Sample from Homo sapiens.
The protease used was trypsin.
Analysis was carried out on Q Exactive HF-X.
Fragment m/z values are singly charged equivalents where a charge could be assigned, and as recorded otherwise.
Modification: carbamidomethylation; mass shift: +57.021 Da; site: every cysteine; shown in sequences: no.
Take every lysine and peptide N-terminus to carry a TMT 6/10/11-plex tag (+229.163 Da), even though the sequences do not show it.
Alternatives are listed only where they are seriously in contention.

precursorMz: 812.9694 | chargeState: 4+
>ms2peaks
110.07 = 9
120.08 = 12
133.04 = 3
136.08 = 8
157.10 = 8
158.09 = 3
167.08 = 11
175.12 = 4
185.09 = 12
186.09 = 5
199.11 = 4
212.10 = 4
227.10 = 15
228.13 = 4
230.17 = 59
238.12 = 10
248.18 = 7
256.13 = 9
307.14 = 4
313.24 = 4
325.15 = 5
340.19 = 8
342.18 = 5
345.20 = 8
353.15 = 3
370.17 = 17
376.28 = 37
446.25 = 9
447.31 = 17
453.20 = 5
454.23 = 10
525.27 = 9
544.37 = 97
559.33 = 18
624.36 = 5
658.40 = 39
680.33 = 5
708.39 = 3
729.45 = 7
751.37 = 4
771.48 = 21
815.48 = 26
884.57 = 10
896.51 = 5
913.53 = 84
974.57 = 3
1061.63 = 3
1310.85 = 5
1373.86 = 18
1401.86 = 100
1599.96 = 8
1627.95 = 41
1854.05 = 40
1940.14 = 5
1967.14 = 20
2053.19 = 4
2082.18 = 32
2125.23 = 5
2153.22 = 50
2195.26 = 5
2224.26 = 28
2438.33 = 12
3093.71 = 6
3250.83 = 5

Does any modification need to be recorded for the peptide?
The answer is no.

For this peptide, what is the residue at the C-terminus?
Lysine, i.e. K.

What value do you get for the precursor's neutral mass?
Result 3247.848 Da; calc: (m/z − 1.00728) × 4.

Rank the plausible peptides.
DTIVLLCKPEPELNAAIPSANPAK [99%]

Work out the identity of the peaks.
{"imm C(cam)": 133.04, "int. PS-CO": 157.10, "int. NA-CO": 158.09, "int. PS-H2O": 167.08, "int. PS": 185.09, "int. NA": 186.09, "int. PE-CO": 199.11, "int. NP": 212.10, "int. PE": 227.10, "int. LN": 228.13, "whole tag": 230.17, "int. PSA-H2O": 238.12, "int. PSA": 256.13, "int. PEL": 340.19, "b1": 345.20, "int. PSAN": 370.17, "y1": 376.28, "b2": 446.25, "y2": 447.31, "int. PEPE": 453.20, "int. PELN": 454.23, "int. PELNA": 525.27, "y3": 544.37, "b3": 559.33, "b4": 658.40, "int. PEPELN": 680.33, "y5": 729.45, "b5": 771.48, "b6": 884.57, "y7-NH3": 896.51, "y7": 913.53, "a8": 1373.86, "b8": 1401.86, "a10": 1599.96, "b10": 1627.95, "b12": 1854.05, "b13": 1967.14}

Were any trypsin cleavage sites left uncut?
There are none.

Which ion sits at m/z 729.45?
m/z 729.45, ion y5, the last 5 residues (ANPAK), charge 1+.